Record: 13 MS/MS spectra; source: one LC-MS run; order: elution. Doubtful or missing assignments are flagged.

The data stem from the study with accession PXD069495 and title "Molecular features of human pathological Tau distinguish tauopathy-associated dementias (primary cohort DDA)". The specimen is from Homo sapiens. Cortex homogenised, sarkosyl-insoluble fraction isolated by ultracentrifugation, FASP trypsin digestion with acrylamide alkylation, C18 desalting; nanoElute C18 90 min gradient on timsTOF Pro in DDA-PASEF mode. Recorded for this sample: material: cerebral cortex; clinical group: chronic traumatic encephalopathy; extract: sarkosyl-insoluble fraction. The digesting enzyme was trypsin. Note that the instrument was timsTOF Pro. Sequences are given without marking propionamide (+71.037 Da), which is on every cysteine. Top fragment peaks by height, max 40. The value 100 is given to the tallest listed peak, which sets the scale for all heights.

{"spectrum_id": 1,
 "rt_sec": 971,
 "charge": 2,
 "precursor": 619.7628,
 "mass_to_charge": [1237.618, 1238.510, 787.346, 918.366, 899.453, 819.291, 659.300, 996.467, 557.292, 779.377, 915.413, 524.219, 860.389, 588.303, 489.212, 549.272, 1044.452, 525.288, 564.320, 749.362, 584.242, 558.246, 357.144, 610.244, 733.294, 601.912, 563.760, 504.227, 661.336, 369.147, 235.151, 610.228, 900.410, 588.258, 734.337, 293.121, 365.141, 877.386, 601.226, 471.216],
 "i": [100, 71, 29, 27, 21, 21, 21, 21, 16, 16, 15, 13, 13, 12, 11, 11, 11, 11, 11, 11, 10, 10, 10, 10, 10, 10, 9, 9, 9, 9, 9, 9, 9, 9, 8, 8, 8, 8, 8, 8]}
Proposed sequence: GCFHCEVCK
Estimated probability: 90%
Formula: C51H79N15O15S3 | Monoisotopic mass: 1237.5042 Da | Precursor mass error: +5.5 ppm | Backbone bonds with an ion: 5 of 8 | Order not shown by the fragments: G1-C2, H4-C5, C8-K9
Explained peaks:
549.272: y4
860.389: y6
504.227: y7^2
819.291: b6
918.366: b7
1238.510: precursor

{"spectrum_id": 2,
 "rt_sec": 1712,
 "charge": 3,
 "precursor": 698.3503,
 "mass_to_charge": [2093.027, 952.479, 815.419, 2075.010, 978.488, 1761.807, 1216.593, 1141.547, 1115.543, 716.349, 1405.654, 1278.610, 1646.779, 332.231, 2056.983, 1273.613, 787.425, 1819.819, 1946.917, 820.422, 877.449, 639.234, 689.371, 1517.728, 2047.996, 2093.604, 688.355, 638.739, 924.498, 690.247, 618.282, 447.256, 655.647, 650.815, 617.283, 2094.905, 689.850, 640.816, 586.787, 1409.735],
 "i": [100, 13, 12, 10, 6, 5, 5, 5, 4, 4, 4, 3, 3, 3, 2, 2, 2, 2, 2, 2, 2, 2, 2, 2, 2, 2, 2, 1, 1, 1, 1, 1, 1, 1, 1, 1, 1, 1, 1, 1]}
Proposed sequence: RGQTCVVHYTGMLEDGKK
Estimated probability: 99%
Formula: C88H145N27O28S2 | Monoisotopic mass: 2092.0194 Da | Precursor mass error: +4.6 ppm | Backbone bonds with an ion: 11 of 17 | Order not shown by the fragments: R1-C5, M12-L13, G16-K17
Explained peaks:
332.231: y3
447.256: y4
820.422: y7
877.449: y8
978.488: y9
1141.547: y10
1278.610: y11
617.283: b5
716.349: b6
815.419: b7
952.479: b8
1115.543: b9
1216.593: b10
1273.613: b11
1517.728: b13
1646.779: b14
1761.807: b15
1946.917: b17
688.355: a6
787.425: a7
2093.027: precursor

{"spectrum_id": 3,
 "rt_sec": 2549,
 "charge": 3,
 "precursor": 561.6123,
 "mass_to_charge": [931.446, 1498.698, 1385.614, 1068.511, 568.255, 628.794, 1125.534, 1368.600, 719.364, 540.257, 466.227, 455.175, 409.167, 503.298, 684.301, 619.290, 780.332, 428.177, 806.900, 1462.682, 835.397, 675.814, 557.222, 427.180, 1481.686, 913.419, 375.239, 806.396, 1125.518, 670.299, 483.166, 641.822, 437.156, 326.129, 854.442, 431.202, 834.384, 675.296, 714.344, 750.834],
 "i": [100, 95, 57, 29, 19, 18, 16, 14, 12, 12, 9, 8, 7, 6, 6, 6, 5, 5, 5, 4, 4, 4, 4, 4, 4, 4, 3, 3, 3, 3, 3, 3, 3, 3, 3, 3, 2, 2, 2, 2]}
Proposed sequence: ALLEMGHPDSEQISR
Estimated probability: 99%
Formula: C70H115N21O25S | Monoisotopic mass: 1681.8094 Da | Precursor mass error: +3.4 ppm | Backbone bonds with an ion: 11 of 14 | Order not shown by the fragments: S10-E11, I13-R15
Explained peaks:
375.239: y3
503.298: y4
719.364: y6
834.384: y7
931.446: y8
466.227: y8^2
1068.511: y9
1125.534: y10
628.794: y11^2
1385.614: y12
1498.698: y13
806.396: y14^2
1368.600: y12-17
684.301: y12-18^2
1481.686: y13-17
326.129: int MGH
455.175: int EMGH
557.222: int PDSEQ
806.900: y14^2 M+1

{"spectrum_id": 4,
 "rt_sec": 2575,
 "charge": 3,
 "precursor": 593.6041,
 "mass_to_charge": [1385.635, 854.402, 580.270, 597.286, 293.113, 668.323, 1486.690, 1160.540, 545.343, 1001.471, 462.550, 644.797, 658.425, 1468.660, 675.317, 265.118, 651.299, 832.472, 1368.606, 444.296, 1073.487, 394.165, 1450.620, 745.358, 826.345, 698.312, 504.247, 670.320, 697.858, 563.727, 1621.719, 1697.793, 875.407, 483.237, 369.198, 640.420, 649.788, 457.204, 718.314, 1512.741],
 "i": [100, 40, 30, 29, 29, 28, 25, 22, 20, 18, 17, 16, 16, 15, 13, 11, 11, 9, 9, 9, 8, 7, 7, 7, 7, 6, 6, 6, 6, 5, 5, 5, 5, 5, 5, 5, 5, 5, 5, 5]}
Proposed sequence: YETPEGTFWANNHGR
Estimated probability: 99%
Formula: C79H107N23O25 | Monoisotopic mass: 1777.7808 Da | Precursor mass error: +5.4 ppm | Backbone bonds with an ion: 10 of 14 | Order not shown by the fragments: Y1-E2, G6-T7, H13-R15
Explained peaks:
369.198: y3
483.237: y4
597.286: y5
668.323: y6
854.402: y7
1001.471: y8
580.270: y10^2
644.797: y11^2
1385.635: y12
462.550: y12^3
1486.690: y13
293.113: b2
394.165: b3
651.299: y6-17
1368.606: y12-17
1468.660: y13-18
265.118: a2

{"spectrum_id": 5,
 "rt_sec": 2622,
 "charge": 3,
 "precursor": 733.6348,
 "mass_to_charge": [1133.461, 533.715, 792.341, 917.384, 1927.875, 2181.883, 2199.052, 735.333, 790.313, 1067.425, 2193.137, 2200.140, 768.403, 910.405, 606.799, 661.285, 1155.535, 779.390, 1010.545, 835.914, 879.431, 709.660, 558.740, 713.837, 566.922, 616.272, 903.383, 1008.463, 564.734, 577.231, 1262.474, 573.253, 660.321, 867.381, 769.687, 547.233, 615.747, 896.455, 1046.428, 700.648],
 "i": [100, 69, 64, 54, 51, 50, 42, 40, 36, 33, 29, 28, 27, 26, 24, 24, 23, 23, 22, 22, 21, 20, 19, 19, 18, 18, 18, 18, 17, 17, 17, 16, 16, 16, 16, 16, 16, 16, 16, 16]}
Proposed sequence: TNREDCFESESEDEFYK
Estimated probability: 90%
Formula: C92H131N23O38S | Monoisotopic mass: 2197.8746 Da | Precursor mass error: +3.6 ppm | Backbone bonds with an ion: 5 of 16 | Order not shown by the fragments: T1-D5, F7-E8, S11-K17
Explained peaks:
917.384: y7
1046.428: y8
1133.461: y9
616.272: b5
790.313: b6
533.715: b8^2
577.231: b9^2

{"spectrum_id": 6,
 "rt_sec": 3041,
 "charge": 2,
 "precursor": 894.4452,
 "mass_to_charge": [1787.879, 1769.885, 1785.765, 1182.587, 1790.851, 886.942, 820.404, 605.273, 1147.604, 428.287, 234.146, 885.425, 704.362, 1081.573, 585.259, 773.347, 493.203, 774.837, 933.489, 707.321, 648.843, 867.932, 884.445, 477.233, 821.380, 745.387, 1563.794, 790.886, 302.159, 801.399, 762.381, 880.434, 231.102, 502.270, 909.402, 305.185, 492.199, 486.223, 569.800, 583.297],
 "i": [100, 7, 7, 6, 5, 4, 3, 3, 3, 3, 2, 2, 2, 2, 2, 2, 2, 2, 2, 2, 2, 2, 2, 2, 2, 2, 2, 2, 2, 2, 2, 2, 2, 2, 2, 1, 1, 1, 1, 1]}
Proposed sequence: HSLECTLILTEGDSAK
Estimated probability: 90%
Formula: C75H126N20O28S | Monoisotopic mass: 1786.8771 Da | Precursor mass error: -0.7 ppm | Backbone bonds with an ion: 6 of 15 | Order not shown by the fragments: H1-S2, L3-L7, T10-E11, G12-D13, S14-K16
Explained peaks:
305.185: y3
477.233: y5
707.321: y7
820.404: y8
933.489: y9
1563.794: y14
1081.573: b9
1787.879: precursor

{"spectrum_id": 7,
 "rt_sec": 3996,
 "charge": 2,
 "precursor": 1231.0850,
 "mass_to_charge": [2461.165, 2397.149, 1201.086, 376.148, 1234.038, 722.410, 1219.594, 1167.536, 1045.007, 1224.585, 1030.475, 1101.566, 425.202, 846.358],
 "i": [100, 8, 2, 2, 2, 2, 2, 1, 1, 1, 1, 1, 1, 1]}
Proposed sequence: M[+15.9949]DLEKPNYIVPDYM[+15.9949]PVVYDK
Estimated probability: 60%
Explained peaks:
425.202: y3
1030.475: y8
376.148: b3
1219.594: b10
2461.165: precursor

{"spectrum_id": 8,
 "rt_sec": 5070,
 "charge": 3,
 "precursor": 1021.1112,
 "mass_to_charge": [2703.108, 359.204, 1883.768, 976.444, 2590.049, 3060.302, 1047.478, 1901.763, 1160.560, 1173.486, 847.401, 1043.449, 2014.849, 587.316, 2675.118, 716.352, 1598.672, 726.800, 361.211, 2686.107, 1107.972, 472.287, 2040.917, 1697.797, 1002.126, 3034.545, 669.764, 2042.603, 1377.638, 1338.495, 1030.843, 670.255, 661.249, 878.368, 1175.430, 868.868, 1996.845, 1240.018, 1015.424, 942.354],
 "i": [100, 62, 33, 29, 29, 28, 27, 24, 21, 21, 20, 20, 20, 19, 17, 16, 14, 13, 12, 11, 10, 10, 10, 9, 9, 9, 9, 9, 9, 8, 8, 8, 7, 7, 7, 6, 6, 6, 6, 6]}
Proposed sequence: TDSTHSSNESEYIFSSEIAEMEDIPSR
Estimated probability: 90%
Formula: C127H193N33O53S | Monoisotopic mass: 3060.3142 Da | Precursor mass error: -0.8 ppm | Backbone bonds with an ion: 11 of 26 | Order not shown by the fragments: T1-E11, I13-F14, S15-E17, P25-R27
Explained peaks:
359.204: y3
472.287: y4
587.316: y5
716.352: y6
847.401: y7
976.444: y8
1047.478: y9
1160.560: y10
1175.430: b11
1338.495: b12
669.764: b12^2
1598.672: b14
1901.763: b17
2014.849: b18
1043.449: b19^2
1107.972: b20^2
1173.486: b21^2
2590.049: b23
2703.108: b24
942.354: b9-17
661.249: b12-17^2
878.368: b16-17^2
1883.768: b17-18
1996.845: b18-18
2686.107: b24-17
2675.118: a24
1015.424: precursor-17^3

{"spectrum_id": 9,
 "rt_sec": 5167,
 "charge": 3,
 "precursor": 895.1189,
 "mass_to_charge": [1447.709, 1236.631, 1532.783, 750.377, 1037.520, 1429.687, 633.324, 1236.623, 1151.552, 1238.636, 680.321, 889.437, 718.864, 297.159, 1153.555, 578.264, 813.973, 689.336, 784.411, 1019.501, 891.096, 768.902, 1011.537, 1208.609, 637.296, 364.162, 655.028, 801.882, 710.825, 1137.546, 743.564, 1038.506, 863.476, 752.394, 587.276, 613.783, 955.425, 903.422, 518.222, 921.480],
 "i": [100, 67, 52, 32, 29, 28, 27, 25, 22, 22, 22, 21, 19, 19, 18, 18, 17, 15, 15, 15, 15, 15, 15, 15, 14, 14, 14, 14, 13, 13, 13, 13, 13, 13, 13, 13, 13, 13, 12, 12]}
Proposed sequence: TPSYSISSTLNPQAPEFILGCTASK
Estimated probability: 90%
Formula: C118H187N29O40S | Monoisotopic mass: 2682.3211 Da | Precursor mass error: +5.1 ppm | Backbone bonds with an ion: 6 of 24 | Order not shown by the fragments: T1-L10, P12-A14, P15-F17, G20-K25
Explained peaks:
637.296: y6
750.377: y7
863.476: y8
1236.631: y11
1532.783: y14
1037.520: b10
1151.552: b11
1447.709: b14
518.222: b5-18
1019.501: b10-18
1429.687: b14-18
889.437: precursor-17^3
297.159: int PQA

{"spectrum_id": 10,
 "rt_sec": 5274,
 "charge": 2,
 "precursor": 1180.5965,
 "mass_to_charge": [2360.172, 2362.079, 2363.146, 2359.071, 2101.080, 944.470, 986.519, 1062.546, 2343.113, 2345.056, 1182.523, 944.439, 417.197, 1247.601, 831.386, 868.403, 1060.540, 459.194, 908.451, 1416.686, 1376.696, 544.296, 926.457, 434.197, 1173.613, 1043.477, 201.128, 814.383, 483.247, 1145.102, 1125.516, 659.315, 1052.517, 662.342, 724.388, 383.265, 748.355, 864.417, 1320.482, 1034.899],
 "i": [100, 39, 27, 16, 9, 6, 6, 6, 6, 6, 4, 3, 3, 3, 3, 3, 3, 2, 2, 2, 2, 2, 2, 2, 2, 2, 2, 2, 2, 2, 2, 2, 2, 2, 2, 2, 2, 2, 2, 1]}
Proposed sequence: STAPVM[+15.9949]DLLGLDAPVACSIANSK
Estimated probability: 60%
Explained peaks:
864.417: y8
1060.540: y10
831.386: b8
944.470: b9
926.457: b9-18
2360.172: precursor

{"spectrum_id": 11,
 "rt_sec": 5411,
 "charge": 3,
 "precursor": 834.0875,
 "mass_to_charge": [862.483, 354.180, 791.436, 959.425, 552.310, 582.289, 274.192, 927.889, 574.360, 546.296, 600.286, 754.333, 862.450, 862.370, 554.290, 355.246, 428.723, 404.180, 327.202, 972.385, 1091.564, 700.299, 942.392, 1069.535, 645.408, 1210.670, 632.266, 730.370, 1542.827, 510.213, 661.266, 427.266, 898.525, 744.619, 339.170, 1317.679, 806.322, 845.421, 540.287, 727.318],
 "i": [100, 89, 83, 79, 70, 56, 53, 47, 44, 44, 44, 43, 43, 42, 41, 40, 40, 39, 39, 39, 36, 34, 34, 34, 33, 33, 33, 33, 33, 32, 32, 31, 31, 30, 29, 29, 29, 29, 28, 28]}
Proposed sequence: NAIDDGCVVPGAGAVEVAM[+15.9949]AEALIK
Estimated probability: 60%
Explained peaks:
791.436: y7
862.483: y8
1542.827: y16

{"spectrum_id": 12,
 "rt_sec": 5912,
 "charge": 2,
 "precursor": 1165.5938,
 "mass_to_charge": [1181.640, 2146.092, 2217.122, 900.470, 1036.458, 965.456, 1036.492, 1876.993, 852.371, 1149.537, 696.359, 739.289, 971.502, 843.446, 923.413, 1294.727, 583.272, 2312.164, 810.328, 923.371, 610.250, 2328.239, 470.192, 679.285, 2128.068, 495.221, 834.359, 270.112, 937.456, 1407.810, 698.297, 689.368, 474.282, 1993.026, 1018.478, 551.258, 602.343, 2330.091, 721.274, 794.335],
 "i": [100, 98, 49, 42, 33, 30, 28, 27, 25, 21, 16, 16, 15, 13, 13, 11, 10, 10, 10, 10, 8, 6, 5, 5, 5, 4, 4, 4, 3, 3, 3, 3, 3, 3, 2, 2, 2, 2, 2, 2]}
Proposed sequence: [+42.0106]-AAPGDPQDELLPLAGPGSQWLR
Estimated probability: 99%
Formula: C104H160N28O33 | Monoisotopic mass: 2329.1703 Da | Precursor mass error: +1.2 ppm | Backbone bonds with an ion: 13 of 21 | Order not shown by the fragments: P3-D5, P6-D8, P12-L13, P16-G17, W20-R22
Explained peaks:
474.282: y3
602.343: y4
689.368: y5
843.446: y7
900.470: y8
971.502: y9
1181.640: y11
1294.727: y12
1407.810: y13
1876.993: y17
2146.092: y20
2217.122: y21
794.335: b8
923.371: b9
1036.458: b10
1149.537: b11
2128.068: y20-18
495.221: int PGDPQ
583.272: int PQDEL
610.250: int PGDPQD
696.359: int PQDELL

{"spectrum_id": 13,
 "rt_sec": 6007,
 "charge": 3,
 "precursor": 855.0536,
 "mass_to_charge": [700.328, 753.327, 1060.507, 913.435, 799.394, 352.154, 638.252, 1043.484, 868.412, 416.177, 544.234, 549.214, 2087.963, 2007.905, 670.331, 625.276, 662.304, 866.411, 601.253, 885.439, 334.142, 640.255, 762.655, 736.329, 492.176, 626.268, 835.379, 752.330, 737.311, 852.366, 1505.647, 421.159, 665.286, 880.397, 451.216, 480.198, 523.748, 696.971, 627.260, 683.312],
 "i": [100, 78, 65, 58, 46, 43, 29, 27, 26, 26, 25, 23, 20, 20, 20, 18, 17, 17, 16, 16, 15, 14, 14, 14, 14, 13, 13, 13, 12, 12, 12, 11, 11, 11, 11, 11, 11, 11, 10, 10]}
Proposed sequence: DTAQQGVVNFPYDDFIQCVM[+15.9949]SV
Estimated probability: 99%
Formula: C112H167N27O38S2 | Monoisotopic mass: 2562.1407 Da | Precursor mass error: -0.7 ppm | Backbone bonds with an ion: 12 of 21 | Order not shown by the fragments: D1-Q4, P11-F15, M20-V22
Explained peaks:
352.154: y3
451.216: y4
625.276: y5
753.327: y6
866.411: y7
416.177: b4
544.234: b5
601.253: b6
700.328: b7
799.394: b8
913.435: b9
1060.507: b10
334.142: y3-18
1043.484: b10-17
885.439: a9
421.159: int CVM[+15.9949]
549.214: int QCVM[+15.9949]